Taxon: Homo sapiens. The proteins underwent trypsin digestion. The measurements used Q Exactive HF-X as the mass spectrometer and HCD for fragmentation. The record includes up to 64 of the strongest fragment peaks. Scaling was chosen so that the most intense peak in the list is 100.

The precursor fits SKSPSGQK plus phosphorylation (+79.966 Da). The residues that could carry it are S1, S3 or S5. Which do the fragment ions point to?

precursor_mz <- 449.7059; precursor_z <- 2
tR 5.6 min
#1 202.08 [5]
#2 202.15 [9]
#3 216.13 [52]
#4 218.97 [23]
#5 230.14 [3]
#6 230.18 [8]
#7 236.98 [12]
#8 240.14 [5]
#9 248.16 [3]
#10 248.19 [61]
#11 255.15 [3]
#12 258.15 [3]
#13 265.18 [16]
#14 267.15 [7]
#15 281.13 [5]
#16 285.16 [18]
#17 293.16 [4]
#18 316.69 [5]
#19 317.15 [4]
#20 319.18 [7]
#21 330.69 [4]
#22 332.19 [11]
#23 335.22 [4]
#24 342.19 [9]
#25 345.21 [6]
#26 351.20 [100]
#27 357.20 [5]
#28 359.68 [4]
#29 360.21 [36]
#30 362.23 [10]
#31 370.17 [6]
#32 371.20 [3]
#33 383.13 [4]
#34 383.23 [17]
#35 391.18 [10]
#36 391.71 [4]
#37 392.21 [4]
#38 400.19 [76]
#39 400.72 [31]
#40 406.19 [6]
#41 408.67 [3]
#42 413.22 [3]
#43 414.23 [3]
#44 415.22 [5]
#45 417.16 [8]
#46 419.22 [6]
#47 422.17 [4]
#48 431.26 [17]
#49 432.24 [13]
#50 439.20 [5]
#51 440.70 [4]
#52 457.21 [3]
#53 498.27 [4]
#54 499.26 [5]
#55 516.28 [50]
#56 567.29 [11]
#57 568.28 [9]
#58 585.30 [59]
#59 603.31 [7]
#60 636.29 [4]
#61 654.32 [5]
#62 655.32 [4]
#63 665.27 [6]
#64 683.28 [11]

With the modification on S3 there is a fit to b2 at 216.13, y7^2 at 406.19 and y6 at 683.28; with it on S1 there is not. S3 accounts for b3 at 383.13, y4 at 419.22 and y5 at 516.28, which S5 cannot do. Localized to S3: SKS[Phospho]PSGQK.

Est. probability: 99%
Interpreted peaks: 216.13 b2; 258.15 y2-17; 285.16 b3-98; 293.16 y6-98^2; 332.19 y3; 357.20 y7-98^2; 370.17 internal-PSGQ; 383.13 b3; 400.72 p-98^2; 406.19 y7^2; 419.22 y4; 440.70 p-18^2; 498.27 y5-18; 516.28 y5; 585.30 y6-98; 654.32 b7-98; 665.27 y6-18; 683.28 y6